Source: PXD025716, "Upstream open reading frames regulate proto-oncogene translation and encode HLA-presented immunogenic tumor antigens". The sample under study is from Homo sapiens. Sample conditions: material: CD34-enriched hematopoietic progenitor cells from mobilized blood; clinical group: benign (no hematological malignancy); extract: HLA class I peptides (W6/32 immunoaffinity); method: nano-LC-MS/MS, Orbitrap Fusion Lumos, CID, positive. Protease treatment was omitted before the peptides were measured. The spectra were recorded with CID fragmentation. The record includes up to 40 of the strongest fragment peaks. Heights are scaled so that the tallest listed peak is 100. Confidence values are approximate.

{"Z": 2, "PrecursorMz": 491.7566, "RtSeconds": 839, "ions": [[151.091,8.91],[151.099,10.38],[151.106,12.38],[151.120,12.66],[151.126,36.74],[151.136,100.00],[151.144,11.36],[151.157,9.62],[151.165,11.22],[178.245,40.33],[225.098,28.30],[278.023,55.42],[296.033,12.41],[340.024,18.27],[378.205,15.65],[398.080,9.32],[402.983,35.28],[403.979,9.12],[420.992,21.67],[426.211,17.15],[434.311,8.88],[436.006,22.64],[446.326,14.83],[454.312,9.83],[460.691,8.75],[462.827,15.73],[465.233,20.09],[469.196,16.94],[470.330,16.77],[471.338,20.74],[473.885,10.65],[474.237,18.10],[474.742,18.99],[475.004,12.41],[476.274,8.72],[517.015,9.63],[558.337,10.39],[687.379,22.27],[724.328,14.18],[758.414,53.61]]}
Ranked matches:
1. SHAEAARQL (99%)
Modified residues: none; Elemental formula: C40H67N15O14; Precursor mass error: -0.6 ppm; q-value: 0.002; Organism: Homo sapiens; Stretches of unproven order: S1-H2, A5-Q8
Peaks accounted for: 758.414 [y7]; 225.098 [b2]; 687.379 [y6]; 426.211 [b8^2]; 558.337 [y5]